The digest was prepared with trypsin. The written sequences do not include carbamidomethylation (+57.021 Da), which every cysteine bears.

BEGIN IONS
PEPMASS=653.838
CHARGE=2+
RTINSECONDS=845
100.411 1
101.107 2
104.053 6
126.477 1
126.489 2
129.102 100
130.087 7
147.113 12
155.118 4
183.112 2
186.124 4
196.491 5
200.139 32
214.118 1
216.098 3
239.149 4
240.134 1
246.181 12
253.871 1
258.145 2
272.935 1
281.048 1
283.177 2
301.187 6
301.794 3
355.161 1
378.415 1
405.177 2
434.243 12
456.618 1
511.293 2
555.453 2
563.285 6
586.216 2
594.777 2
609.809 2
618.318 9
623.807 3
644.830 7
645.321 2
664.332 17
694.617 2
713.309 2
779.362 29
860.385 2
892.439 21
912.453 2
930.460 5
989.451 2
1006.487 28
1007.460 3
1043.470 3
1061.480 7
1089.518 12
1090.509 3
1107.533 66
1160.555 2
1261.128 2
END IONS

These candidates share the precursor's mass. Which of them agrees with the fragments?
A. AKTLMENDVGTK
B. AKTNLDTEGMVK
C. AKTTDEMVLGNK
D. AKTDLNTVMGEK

(B)
Totals of matched b and y ions: 7 for A, 14 for B, 7 for C and 9 for D.

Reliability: 0.99
Labelled peaks: 101.107 [imm(K)]; 104.053 [imm(M)]; 129.102 [y1-H2O]; 130.087 [y1-NH3]; 147.113 [y1]; 183.112 [b2-NH3]; 200.139 [b2]; 216.098 [int(TN)]; 246.181 [y2]; 283.177 [b3-H2O]; 301.187 [b3]; 434.243 [y4]; 563.285 [y5]; 609.809 [y11-NH3 2+]; 618.318 [y11 2+]; 644.830 [precursor-H2O 2+]; 645.321 [precursor-NH3 2+]; 664.332 [y6]; 779.362 [y7]; 892.439 [y8]; 930.460 [b9]; 989.451 [y9-NH3]; 1006.487 [y9]; 1089.518 [y10-H2O]; 1090.509 [y10-NH3]; 1107.533 [y10]; 1160.555 [b11]